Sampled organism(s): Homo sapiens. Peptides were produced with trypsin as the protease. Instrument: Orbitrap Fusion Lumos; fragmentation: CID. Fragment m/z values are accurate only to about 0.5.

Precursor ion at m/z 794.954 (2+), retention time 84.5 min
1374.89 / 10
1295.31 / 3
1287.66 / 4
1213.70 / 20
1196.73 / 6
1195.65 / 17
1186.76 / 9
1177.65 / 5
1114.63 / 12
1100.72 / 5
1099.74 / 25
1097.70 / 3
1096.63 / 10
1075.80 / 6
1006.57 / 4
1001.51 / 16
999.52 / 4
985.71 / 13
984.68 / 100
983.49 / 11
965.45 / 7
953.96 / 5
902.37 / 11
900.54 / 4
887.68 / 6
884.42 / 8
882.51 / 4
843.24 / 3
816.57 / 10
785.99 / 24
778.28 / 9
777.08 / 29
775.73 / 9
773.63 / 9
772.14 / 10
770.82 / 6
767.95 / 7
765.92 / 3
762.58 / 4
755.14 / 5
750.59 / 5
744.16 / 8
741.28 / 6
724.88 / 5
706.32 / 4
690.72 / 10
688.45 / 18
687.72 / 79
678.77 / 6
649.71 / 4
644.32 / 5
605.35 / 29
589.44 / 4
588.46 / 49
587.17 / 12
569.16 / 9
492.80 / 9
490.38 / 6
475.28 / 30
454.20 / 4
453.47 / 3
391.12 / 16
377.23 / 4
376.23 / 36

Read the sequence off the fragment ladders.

With m/z 794.954 and charge 2+, the precursor has a neutral mass of 1587.893 Da.

Stepping through the y ions from the C-terminus, beginning from water plus a proton (19.018):
y1 376.23: +357.21 = K(+229.16)
y2 475.28: +99.05 = V
y3 588.46: +113.18 = L/I
y5 816.57: +228.11 = a gap that fits D + L/I, or E + V, or M + P, or N + N (order open)
y6 887.68: +71.11 = A
y7 984.68: +97.00 = P
y8 1099.74: +115.06 = D
y9 1186.76: +87.02 = S
y11 1374.89: +188.13 = a gap that fits G + M, or S + T (order open)
What is left from the last y ion to MH+: 214.01 = a gap that fits D + V, or L/I + T (order open)

Reading from the N-terminal end, the b series starts at a proton (1.007):
b? 490.38: +489.37 = an unassigned stretch
b? 605.35: +114.97 = D
b? 902.37: +297.02 = a gap that fits C(+57.02) + H (order open)
b? 1001.51: +99.14 = V
b? 1114.63: +113.12 = L/I
b? 1213.70: +99.07 = V
MH+ - H2O - last b ion: 357.19 = K(+229.16)

Joining the ladders at b 902.37 and y 816.57: 129.03 = E

Together the steps give [214.01][188.13]SDPAEVLVK(tmt), with each open stretch written as its mass. I and L are not distinguished.

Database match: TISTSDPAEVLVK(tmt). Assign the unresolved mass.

- TI: calculated 214.132, observed 214.01
- ST: calculated 188.080, observed 188.13
The peptide's calculated mass is 1587.892 Da.

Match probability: 99%
Peaks accounted for:
- y7, 984.68
- y4 or y11++, 687.72
- y3, 588.46
- y1, 376.23
- y2, 475.28
- b6, 605.35
- y8, 1099.74
- precursor-H2O++, 785.99
- b12, 1213.70
- b12-H2O, 1195.65
- b10, 1001.51
- y7 13C, 985.71
- b11, 1114.63
- b10-H2O, 983.49
- b9, 902.37
- y11, 1374.89
- b11-H2O, 1096.63
- y5, 816.57
- y9, 1186.76
- y7++, 492.80
- b9-H2O, 884.42
- y6, 887.68
- b12-H2O 13C, 1196.73
- b5, 490.38
- y8 13C, 1100.72
- y3 13C, 589.44
- y1 13C, 377.23
- b11-H2O 13C, 1097.70